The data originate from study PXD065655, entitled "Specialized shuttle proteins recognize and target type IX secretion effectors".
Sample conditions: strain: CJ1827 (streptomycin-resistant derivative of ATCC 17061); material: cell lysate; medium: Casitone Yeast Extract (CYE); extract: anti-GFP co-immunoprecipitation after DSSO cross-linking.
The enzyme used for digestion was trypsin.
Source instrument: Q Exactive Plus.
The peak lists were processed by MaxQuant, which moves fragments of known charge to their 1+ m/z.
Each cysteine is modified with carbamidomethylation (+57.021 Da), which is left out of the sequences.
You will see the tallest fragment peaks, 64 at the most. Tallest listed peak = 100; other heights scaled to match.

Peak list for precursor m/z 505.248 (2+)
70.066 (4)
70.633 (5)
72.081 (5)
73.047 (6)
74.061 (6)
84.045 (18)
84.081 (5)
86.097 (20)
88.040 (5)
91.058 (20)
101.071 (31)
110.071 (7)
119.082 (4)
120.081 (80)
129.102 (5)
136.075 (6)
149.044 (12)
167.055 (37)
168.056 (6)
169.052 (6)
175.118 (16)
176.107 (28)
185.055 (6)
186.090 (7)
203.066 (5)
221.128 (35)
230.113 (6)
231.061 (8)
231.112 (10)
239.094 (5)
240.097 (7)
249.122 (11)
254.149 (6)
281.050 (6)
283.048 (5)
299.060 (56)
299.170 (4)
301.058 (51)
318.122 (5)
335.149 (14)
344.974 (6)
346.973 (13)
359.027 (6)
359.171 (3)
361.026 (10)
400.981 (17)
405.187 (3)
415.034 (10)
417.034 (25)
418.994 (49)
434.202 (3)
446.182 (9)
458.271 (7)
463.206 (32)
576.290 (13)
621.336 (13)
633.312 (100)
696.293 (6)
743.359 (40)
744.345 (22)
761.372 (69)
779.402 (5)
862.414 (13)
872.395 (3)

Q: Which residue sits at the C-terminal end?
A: The residue is arginine (R).

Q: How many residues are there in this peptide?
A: Residue count: 8.

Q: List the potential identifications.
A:
  FTQGIQCR (almost certain, 99%)

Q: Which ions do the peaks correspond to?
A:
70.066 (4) ?
70.633 (5) ?
72.081 (5) ?
73.047 (6) ?
74.061 (6) imm(T)
84.045 (18) imm(Q-NH3)
84.081 (5) ?
86.097 (20) imm(L/I)
88.040 (5) ?
91.058 (20) ?
101.071 (31) imm(Q)
110.071 (7) ?
119.082 (4) ?
120.081 (80) imm(F)
129.102 (5) ?
136.075 (6) ?
149.044 (12) ?
167.055 (37) ?
168.056 (6) ?
169.052 (6) ?
175.118 (16) y1
176.107 (28) ?
185.055 (6) ?
186.090 (7) ?
203.066 (5) ?
221.128 (35) a2
230.113 (6) internal TQ
231.061 (8) ?
231.112 (10) b2-H2O
239.094 (5) ?
240.097 (7) ?
249.122 (11) b2
254.149 (6) ?
281.050 (6) ?
283.048 (5) ?
299.060 (56) ?
299.170 (4) internal QGI
301.058 (51) ?
318.122 (5) y2-NH3
335.149 (14) y2
344.974 (6) ?
346.973 (13) ?
359.027 (6) ?
359.171 (3) b3-H2O
361.026 (10) ?
400.981 (17) ?
405.187 (3) ?
415.034 (10) ?
417.034 (25) ?
418.994 (49) ?
434.202 (3) b4
446.182 (9) y3-NH3
458.271 (7) ?
463.206 (32) y3
576.290 (13) y4
621.336 (13) ?
633.312 (100) y5
696.293 (6) ?
743.359 (40) ?
744.345 (22) y6-NH3
761.372 (69) y6
779.402 (5) ?
862.414 (13) y7
872.395 (3) ?

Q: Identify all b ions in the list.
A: b2 and b4.

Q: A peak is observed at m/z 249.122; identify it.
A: Peak at m/z 249.122, assigned b2: the first 2 residues (FT), charge 1+.

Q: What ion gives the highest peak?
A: What appears at m/z 633.312 is y5, namely the last 5 residues (GIQCR), charge 1+.

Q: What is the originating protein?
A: T9SS C-terminal target domain-containing protein (SAMN05444388_104392, A0A1M5N246), residues 244 to 251.